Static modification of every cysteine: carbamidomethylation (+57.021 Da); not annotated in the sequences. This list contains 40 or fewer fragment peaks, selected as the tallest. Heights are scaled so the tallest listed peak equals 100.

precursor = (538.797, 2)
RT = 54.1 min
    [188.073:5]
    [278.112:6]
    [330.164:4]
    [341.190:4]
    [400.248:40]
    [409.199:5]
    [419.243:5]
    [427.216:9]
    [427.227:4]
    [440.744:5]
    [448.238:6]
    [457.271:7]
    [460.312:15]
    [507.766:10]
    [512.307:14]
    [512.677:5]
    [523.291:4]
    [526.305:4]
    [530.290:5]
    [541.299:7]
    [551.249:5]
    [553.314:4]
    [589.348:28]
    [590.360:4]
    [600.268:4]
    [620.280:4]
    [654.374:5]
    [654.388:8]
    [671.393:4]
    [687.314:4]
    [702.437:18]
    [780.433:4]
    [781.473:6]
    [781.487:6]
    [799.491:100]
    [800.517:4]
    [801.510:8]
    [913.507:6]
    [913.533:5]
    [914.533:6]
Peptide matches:
1. YNPLESLIK - high
Chemical formula: C50H81N11O15; Bonds covered: 5 of 8; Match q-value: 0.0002; From protein: Gastrokine-2 (GKN2, Q86XP6)
Peak assignments: y7 = 799.491, y7++ = 400.248, y5 = 589.348, y6 = 702.437, y4 = 460.312, int. PLES = 427.216, y8++ = 457.271, b2 = 278.112, y7-H2O = 781.487, y8 = 913.533, p-NH3++ = 530.290, b5-NH3 = 600.268, int. LES = 330.164

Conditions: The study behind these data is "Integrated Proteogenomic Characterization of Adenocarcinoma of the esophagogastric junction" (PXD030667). Sample from Homo sapiens. The sample was digested using trypsin. Acquired on autoflex.